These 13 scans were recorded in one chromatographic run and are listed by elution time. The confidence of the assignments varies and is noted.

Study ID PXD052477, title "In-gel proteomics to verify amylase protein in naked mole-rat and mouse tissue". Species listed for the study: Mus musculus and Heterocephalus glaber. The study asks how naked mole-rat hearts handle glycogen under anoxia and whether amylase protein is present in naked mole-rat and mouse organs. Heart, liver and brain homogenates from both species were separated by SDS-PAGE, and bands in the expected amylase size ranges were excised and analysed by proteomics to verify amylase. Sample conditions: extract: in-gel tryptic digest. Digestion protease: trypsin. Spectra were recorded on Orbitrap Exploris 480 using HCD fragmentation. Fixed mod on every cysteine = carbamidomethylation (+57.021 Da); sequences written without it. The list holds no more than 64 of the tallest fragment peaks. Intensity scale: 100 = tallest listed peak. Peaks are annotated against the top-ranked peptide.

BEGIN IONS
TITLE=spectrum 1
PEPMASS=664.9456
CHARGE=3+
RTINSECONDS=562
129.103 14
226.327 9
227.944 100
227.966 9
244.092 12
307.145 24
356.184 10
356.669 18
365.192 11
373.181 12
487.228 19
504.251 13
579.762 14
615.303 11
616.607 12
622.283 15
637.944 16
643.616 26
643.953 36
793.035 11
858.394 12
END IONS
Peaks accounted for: 129.103 is y1-18, 307.145 is y2, 356.184 is b6-18^2, 356.669 is b6-17^2, 365.192 is b6^2, 373.181 is b3, 487.228 is b4, 579.762 is b10^2, 643.616 is parent-64^3, 643.953 is parent-64^3 13C, 858.394 is b7
Leading candidate: RSENKNEGQDAM(ox)M(ox)YCK (confidence 0.90)

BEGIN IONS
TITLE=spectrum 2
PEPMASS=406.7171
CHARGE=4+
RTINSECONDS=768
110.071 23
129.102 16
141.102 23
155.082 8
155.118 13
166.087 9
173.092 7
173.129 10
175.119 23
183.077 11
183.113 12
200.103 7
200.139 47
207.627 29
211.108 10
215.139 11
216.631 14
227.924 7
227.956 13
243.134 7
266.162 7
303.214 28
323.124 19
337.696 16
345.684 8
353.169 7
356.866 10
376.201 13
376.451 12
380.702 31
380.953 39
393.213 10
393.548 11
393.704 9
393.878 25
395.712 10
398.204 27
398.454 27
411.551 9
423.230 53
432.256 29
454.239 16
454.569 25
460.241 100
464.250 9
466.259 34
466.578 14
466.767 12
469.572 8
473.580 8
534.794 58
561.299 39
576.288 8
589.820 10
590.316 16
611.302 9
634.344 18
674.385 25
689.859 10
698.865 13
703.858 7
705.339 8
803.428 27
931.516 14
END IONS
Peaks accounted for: 110.071 is immonium H, 175.119 is y1, 200.103 is int AQ, 200.139 is a2, 207.627 is y3-18^2, 211.108 is b2-17, 215.139 is int LE-28, 216.631 is y3^2, 243.134 is int LE, 266.162 is int HK, 303.214 is y2, 337.696 is y5^2, 356.866 is y8^3, 393.213 is y6-18^2, 393.704 is y6-17^2, 398.204 is b10^3, 423.230 is y10^3, 432.256 is y3, 466.259 is y7^2, 534.794 is y8^2, 561.299 is y4, 589.820 is y9-18^2, 590.316 is y9-17^2, 634.344 is y10^2, 674.385 is y5, 689.859 is y11-18^2, 698.865 is y11^2, 803.428 is y6, 931.516 is y7
Leading candidate: NLEAQHKELEEKR (confidence 0.99)

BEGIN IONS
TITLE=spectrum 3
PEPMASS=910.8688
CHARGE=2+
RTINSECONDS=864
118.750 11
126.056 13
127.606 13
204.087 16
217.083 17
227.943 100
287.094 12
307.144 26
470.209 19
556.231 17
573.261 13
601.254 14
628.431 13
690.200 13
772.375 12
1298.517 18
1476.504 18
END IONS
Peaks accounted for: 217.083 is b2, 307.144 is y2, 470.209 is y3, 556.231 is b5-17, 573.261 is b5, 601.254 is y4, 1298.517 is y11-64
Leading candidate: SENKNEGQDAM(ox)MYCK (confidence 0.80); SENKNEGQDAMM(ox)YCK (confidence 0.10)

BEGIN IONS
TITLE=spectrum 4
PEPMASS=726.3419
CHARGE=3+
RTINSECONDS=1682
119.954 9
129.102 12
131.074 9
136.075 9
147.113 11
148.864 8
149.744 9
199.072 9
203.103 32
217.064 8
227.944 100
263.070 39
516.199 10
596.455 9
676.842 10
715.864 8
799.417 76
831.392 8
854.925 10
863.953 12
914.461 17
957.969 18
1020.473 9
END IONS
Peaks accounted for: 129.102 is y1-18, 136.075 is immonium Y, 147.113 is y1, 199.072 is b2-64, 263.070 is b2, 799.417 is y13^2, 854.925 is y14-18^2, 914.461 is y15^2, 957.969 is y16^2
Leading candidate: M(ox)DSTEPAYSEKRYDEIVK (confidence 0.90)

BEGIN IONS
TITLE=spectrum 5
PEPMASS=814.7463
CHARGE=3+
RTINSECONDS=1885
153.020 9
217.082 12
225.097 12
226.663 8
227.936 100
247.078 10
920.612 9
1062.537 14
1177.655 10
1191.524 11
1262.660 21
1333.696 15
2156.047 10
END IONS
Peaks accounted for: 217.082 is y2-18, 225.097 is b2, 1062.537 is y9, 1262.660 is y11, 1333.696 is y12
Leading candidate: SHENKSVAQQASLTEQRLTVES (confidence 0.60)

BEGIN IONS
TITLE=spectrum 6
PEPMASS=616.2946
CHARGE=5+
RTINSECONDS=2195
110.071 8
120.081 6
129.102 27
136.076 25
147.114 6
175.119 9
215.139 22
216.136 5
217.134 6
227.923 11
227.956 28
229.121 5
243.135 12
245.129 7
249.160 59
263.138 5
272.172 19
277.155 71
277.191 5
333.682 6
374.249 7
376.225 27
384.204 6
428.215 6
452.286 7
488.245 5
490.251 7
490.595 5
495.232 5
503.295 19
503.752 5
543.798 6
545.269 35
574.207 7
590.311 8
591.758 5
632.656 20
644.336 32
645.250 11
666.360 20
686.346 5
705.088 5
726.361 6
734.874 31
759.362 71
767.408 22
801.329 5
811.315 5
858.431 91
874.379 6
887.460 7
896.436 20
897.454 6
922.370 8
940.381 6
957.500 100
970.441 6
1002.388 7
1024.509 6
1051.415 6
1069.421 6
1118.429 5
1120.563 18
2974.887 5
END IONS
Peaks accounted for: 120.081 is immonium F, 136.076 is immonium Y, 175.119 is y1, 215.139 is a2, 243.135 is b2, 333.682 is y5^2, 374.249 is y3, 384.204 is y6^2, 428.215 is int PDSK, 490.251 is y12^3, 503.295 is y4, 503.752 is y8-18^2, 591.758 is b10^2, 632.656 is y16^3, 666.360 is y5, 686.346 is y11^2, 726.361 is y12-17^2, 734.874 is y12^2, 767.408 is y6, 896.436 is y7, 1024.509 is y8, 1120.563 is y9-17
Leading candidate: LEEM(ox)GFKDTDPDSKPFSLQETYEAKR (confidence 0.90)

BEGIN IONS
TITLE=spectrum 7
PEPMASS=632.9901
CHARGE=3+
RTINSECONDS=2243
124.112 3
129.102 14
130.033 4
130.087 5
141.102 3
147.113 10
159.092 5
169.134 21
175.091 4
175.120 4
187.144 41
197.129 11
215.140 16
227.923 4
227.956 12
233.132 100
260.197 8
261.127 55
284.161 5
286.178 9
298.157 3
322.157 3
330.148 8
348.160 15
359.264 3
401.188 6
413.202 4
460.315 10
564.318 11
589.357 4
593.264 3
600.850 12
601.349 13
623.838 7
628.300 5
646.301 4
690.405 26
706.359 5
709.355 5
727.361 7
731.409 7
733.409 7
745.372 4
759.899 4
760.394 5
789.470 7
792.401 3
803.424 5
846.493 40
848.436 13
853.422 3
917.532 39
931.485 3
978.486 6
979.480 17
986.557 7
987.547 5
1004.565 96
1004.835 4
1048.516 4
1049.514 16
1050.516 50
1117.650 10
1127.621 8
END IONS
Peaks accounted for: 129.102 is y1-18, 130.087 is y1-17, 147.113 is y1, 159.092 is immonium W, 298.157 is b2-17, 593.264 is b4, 706.359 is b5, 803.424 is y7, 931.485 is y8
Leading candidate: KWYDLM(ox)IQNKDDLAK (confidence 0.90)
Probable second peptide in the scan: M(ox)LSAGVTETVLK [z=2] - 260.197 is y2, 261.127 is b2, 348.160 is b3, 359.264 is y3, 460.315 is y4, 589.357 is y5, 690.405 is y6, 789.470 is y7, 846.493 is y8, 917.532 is y9, 1004.565 is y10, 1117.650 is y11

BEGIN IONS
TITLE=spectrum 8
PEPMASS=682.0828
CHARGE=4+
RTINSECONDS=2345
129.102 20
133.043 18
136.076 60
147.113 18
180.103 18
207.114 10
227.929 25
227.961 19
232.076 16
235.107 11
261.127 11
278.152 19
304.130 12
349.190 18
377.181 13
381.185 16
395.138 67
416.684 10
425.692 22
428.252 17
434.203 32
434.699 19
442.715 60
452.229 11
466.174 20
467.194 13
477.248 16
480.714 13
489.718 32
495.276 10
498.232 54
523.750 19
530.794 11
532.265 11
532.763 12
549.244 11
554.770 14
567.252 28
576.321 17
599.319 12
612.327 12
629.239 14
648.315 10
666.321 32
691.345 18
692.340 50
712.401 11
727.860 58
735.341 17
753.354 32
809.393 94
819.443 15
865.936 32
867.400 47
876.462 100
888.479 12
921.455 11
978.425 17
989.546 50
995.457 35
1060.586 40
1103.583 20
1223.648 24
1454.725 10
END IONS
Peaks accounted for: 129.102 is y1-18, 133.043 is immonium C(cam), 136.076 is immonium Y, 147.113 is y1, 207.114 is int YA-28, 232.076 is int AC, 235.107 is int YA, 261.127 is y2-17, 278.152 is y2, 349.190 is y3, 377.181 is b7^2, 381.185 is b3, 395.138 is int YAC, 425.692 is b8-17^2, 434.203 is b8^2, 452.229 is b4, 466.174 is int ACYA, 477.248 is y4, 489.718 is b9-17^2, 495.276 is y9^2, 498.232 is b9^2, 530.794 is y10^2, 549.244 is b5-18, 554.770 is b10^2, 567.252 is b5, 576.321 is y5, 612.327 is y11^2, 648.315 is b6-18, 666.321 is b6, 691.345 is y6, 692.340 is y12^2, 727.860 is y13^2, 735.341 is b7-18, 753.354 is b7, 809.393 is y14^2, 819.443 is y7, 865.936 is y15^2, 867.400 is b8, 876.462 is y8, 921.455 is y16-17^2, 978.425 is b9-17, 989.546 is y9, 995.457 is b9, 1060.586 is y10, 1223.648 is y11, 1454.725 is y13
Leading candidate: KDHADVSNQLYACYAIGKDVQAMK (confidence 0.99)

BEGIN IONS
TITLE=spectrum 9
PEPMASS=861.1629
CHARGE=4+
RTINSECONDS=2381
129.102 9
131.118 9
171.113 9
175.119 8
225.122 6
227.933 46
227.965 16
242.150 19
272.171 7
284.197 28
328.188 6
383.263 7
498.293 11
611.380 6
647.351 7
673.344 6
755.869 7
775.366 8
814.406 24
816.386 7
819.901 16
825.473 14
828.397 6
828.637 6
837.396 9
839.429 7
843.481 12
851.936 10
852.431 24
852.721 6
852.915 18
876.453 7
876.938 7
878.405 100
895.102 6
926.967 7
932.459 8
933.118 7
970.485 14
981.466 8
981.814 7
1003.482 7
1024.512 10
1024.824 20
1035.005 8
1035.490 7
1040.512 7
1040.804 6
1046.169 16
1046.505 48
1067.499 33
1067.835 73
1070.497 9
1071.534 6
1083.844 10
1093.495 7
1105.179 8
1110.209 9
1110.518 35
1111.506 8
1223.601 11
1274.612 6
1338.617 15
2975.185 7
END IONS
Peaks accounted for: 175.119 is y1, 225.122 is b2-17, 242.150 is b2, 647.351 is y6, 755.869 is y13^2, 819.901 is y14^2, 876.453 is y15^2, 926.967 is y16^2, 932.459 is y24^3, 970.485 is y17^2, 981.466 is y25^3, 1035.005 is y18^2, 1067.499 is y27^3, 1067.835 is y27^3 13C
Leading candidate: LQEEM(ox)LQREEAESTLQSYRQDVDNASLSR (confidence 0.90)

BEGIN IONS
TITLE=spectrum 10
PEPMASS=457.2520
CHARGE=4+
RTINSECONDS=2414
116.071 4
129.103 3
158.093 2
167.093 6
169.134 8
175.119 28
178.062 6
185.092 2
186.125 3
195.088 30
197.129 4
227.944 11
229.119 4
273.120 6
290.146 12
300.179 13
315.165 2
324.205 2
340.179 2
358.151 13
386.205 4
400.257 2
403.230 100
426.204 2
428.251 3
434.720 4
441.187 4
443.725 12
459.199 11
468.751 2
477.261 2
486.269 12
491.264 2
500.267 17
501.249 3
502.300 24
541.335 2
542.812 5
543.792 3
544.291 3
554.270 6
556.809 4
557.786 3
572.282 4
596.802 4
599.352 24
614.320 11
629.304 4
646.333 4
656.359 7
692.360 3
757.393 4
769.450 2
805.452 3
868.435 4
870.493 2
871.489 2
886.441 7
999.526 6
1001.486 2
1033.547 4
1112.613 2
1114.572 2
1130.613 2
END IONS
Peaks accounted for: 158.093 is y1-17, 167.093 is a2, 169.134 is int PV-28, 175.119 is y1, 186.125 is int GK, 195.088 is b2, 197.129 is int PV, 229.119 is int ID, 273.120 is y2-17, 290.146 is y2, 300.179 is y5^2, 315.165 is int GKE, 358.151 is b3, 386.205 is y3-17, 400.257 is int TIGK, 403.230 is y3, 428.251 is int IGKE, 434.720 is b8-18^2, 441.187 is b4-18, 443.725 is b8^2, 459.199 is b4, 491.264 is b9-18^2, 500.267 is b9^2, 502.300 is y4, 544.291 is a5, 554.270 is b5-18, 556.809 is b10^2, 572.282 is b5, 599.352 is y5, 614.320 is b11^2, 629.304 is b6, 757.393 is b7, 868.435 is b8-18, 886.441 is b8, 999.526 is b9, 1112.613 is b10
Leading candidate: GHYTIGKEIIDPVLDR (confidence 0.99)

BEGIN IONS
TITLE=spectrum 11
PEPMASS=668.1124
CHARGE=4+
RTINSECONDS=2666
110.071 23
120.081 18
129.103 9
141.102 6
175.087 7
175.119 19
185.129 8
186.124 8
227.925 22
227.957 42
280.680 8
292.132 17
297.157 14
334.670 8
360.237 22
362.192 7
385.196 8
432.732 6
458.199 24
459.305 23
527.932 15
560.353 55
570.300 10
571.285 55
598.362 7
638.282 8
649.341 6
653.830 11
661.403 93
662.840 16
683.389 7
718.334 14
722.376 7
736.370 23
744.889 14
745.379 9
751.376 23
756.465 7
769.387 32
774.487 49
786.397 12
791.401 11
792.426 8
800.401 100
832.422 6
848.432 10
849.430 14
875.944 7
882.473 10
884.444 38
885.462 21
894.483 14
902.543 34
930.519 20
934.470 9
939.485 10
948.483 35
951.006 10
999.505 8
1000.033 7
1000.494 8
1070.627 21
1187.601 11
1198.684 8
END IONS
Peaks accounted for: 110.071 is immonium H, 120.081 is immonium F, 175.119 is y1, 186.124 is int GK, 280.680 is y5^2, 297.157 is int QPA, 334.670 is b6^2, 360.237 is y3, 385.196 is b7^2, 432.732 is b8-18^2, 458.199 is b4, 459.305 is y4, 560.353 is y5, 571.285 is b5, 653.830 is b12-18^2, 661.403 is y6, 662.840 is b12^2, 736.370 is b13^2, 751.376 is b7-18, 756.465 is y7-18, 769.387 is b7, 774.487 is y7, 791.401 is b14-18^2, 792.426 is y14^2, 800.401 is b14^2, 875.944 is b16-17^2, 882.473 is b8, 884.444 is b16^2, 894.483 is y16^2, 902.543 is y8, 939.485 is b9, 948.483 is b17^2, 1070.627 is y10, 1187.601 is b11, 1198.684 is y11
Leading candidate: DRADLPTLGFTHFQPAQLTTVGKR (confidence 0.99)

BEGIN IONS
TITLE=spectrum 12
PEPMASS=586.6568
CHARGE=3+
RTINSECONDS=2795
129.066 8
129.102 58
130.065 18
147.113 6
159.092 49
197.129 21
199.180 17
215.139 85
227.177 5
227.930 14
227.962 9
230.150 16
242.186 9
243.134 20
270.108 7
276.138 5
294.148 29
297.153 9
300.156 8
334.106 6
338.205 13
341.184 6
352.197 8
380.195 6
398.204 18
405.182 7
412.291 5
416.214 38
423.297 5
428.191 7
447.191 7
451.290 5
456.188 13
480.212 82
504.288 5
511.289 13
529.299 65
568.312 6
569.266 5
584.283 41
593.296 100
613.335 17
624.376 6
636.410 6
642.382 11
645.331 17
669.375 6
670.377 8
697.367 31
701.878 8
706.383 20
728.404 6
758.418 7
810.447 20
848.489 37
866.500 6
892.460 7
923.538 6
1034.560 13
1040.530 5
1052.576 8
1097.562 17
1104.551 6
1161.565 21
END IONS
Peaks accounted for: 129.102 is y1-18, 147.113 is y1, 159.092 is immonium W, 199.180 is int IL-28, 215.139 is a2, 227.177 is int IL, 230.150 is y2-64, 242.186 is int LK, 243.134 is b2, 270.108 is int GPD, 276.138 is y2-18, 294.148 is y2, 297.153 is y5^2, 300.156 is int LGE, 334.106 is int GEM(ox), 338.205 is b3-18, 398.204 is int KGPD, 405.182 is y3-18, 412.291 is int LLKG, 416.214 is y4-64, 447.191 is int LGEM(ox), 451.290 is b4-18, 456.188 is int GPDW, 480.212 is y4, 529.299 is y5-64, 593.296 is y5, 613.335 is y11-64^2, 636.410 is b6-18, 642.382 is y6-64, 645.331 is y11^2, 701.878 is y12^2, 706.383 is y6, 758.418 is y13^2, 848.489 is b8-18, 866.500 is b8, 892.460 is y7, 1034.560 is b9-18, 1052.576 is b9, 1097.562 is y10-64, 1104.551 is y9, 1161.565 is y10
Leading candidate: EILLKGPDWILGEM(ox)K (confidence 0.99)

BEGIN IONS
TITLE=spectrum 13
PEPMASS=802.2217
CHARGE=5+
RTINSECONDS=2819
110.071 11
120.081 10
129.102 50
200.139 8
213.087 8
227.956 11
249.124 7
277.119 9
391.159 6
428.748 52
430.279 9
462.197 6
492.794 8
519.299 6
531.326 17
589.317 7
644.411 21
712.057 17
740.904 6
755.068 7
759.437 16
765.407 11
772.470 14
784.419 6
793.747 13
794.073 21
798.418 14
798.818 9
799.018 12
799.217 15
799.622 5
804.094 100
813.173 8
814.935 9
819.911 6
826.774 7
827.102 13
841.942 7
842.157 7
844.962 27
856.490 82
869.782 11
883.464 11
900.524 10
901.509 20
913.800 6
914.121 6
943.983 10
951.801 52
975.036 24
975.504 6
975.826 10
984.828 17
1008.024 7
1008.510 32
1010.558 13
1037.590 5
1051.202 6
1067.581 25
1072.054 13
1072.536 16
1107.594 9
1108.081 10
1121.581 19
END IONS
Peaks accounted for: 110.071 is immonium H, 200.139 is int AK, 213.087 is int PD, 428.748 is y8^2, 430.279 is y4, 492.794 is y9^2, 531.326 is y5, 589.317 is y16^3, 644.411 is y6, 759.437 is y7, 765.407 is y14^2, 793.747 is b19^3, 798.818 is parent-17^5, 799.018 is parent-17^5 13C, 799.217 is parent-17^5 13C2, 814.935 is y15^2, 826.774 is b20^3, 827.102 is b20^3 13C, 856.490 is y8, 869.782 is b21^3, 883.464 is y16^2, 943.983 is b15^2, 951.801 is b23^3, 984.828 is b24^3, 1008.024 is b16^2, 1008.510 is b25^3, 1051.202 is b26^3, 1072.054 is b17^2, 1121.581 is b18^2
Leading candidate: IYEEEVRELREQLAQQQVHVEMDVAKPDLTAALR (confidence 0.90)